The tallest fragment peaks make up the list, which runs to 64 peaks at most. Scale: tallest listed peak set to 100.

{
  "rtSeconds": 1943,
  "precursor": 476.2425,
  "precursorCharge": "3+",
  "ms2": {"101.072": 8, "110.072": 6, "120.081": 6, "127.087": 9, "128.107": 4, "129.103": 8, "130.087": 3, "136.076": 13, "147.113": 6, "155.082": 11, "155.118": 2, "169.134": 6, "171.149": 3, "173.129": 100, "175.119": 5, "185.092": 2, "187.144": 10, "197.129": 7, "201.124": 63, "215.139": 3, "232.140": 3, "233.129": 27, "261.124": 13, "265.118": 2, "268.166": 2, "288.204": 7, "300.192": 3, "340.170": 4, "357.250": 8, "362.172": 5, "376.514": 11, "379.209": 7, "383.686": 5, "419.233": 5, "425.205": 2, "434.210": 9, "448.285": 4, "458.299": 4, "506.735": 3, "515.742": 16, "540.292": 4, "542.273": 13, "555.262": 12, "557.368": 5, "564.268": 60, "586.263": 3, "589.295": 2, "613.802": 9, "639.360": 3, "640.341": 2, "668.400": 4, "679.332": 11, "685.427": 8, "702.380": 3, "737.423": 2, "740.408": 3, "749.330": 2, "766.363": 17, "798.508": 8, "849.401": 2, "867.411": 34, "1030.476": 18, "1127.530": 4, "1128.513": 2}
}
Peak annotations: y1 = 175.119, y2 = 232.140, y3 = 379.209, y4 = 542.273, y5 = 679.332, y5²⁺ = 340.170, y6 = 766.363, y6²⁺ = 383.686, y7 = 867.411, y7²⁺ = 434.210, y8 = 1030.476, y8²⁺ = 515.742, y9 = 1127.530, y9²⁺ = 564.268, y9³⁺ = 376.514, y10²⁺ = 613.802, b2 = 201.124, b3 = 300.192, y6-NH3 = 749.330, y7-H2O = 849.401, y7-H2O²⁺ = 425.205, y8-H2O²⁺ = 506.735, y9-H2O²⁺ = 555.262, a2 = 173.129, internal VP-CO = 169.134, internal VP = 197.129, internal PY-CO = 233.129, internal PY = 261.124, internal YT = 265.118, internal PYT = 362.172, internal PYTSH = 586.263, imm. H = 110.072, imm. F = 120.081, imm. Y = 136.076
Best match: TVVPYTSHYFGR (confidence 99%)
Mods: none
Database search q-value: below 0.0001
From protein: Dihydroorotase (pyrC, Q7N5W0)
Species: Photorhabdus laumondii
Measured neutral mass: 1425.706 Da
Order taken from the database: T1-V2

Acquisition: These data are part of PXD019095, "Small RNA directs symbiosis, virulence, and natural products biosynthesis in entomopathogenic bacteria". Species of origin: Photorhabdus laumondii. The digesting enzyme was trypsin. The instrument was Q Exactive.